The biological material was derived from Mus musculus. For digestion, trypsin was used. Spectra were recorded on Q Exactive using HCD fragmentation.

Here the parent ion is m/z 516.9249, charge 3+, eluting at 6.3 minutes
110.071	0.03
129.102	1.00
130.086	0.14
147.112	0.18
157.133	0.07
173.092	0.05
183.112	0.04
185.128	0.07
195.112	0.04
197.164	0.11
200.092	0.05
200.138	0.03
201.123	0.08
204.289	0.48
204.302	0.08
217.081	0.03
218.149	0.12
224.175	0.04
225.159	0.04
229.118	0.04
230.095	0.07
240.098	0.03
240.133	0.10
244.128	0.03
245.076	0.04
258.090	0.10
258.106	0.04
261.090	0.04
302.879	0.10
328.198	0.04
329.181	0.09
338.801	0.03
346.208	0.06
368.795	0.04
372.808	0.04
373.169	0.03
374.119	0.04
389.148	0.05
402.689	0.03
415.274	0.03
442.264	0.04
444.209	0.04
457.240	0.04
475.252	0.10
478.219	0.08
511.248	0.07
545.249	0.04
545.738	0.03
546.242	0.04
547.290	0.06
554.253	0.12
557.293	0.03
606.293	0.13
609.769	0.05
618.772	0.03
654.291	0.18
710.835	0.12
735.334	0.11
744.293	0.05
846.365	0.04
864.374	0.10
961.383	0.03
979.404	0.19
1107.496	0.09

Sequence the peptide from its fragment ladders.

Precursor: m/z 516.9249; charge: 3+; neutral mass: 1547.753 Da.

We read the y series from the C-terminus, starting from water plus a proton (19.018):
y1 147.112: +128.094 = K
y2 218.149: +71.037 = A
y3 346.208: +128.059 = Q
y4 475.252: +129.044 = E
y5 606.293: +131.041 = M
y6 735.334: +129.041 = E
y7 864.374: +129.040 = E
y8 979.404: +115.030 = D
y9 1107.496: +128.092 = K
Remaining mass between the last y ion and MH+: 441.26 = a gap, left open

The steps fix [441.26 Da]KDEEMEQAK, where a mass stands for residues that they leave open.

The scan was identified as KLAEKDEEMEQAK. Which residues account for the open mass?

441.26 Da is KLAE, whose residues add up to 441.259.
Peptide mass: 1547.750 Da (calculated).

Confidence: 0.99
Interpreted peaks: {"147.112": "y1", "218.149": "y2", "346.208": "y3", "475.252": "y4", "606.293": "y5", "735.334": "y6", "864.374": "y7", "979.404": "y8", "1107.496": "y9", "554.253": "y9^2+", "618.772": "y10^2+", "654.291": "y11^2+", "710.835": "y12^2+", "442.264": "b4", "129.102": "y1-H2O", "130.086": "y1-NH3", "200.138": "y2-H2O", "201.123": "y2-NH3", "328.198": "y3-H2O", "329.181": "y3-NH3", "457.240": "y4-H2O", "846.365": "y7-H2O", "961.383": "y8-H2O", "545.249": "y9-H2O^2+", "545.738": "y9-NH3^2+", "609.769": "y10-H2O^2+", "224.175": "b2-H2O", "225.159": "b2-NH3", "511.248": "precursor-NH3^3+", "157.133": "internal LA-CO", "185.128": "internal LA", "217.081": "internal DE-CO", "240.098": "internal EQ-H2O", "244.128": "internal KD", "245.076": "internal DE", "258.106": "internal EQ", "261.090": "internal EM", "373.169": "internal EKD", "374.119": "internal DEE", "389.148": "internal MEQ", "444.209": "internal AEKD", "546.242": "y9-NH3^2+ iso1"}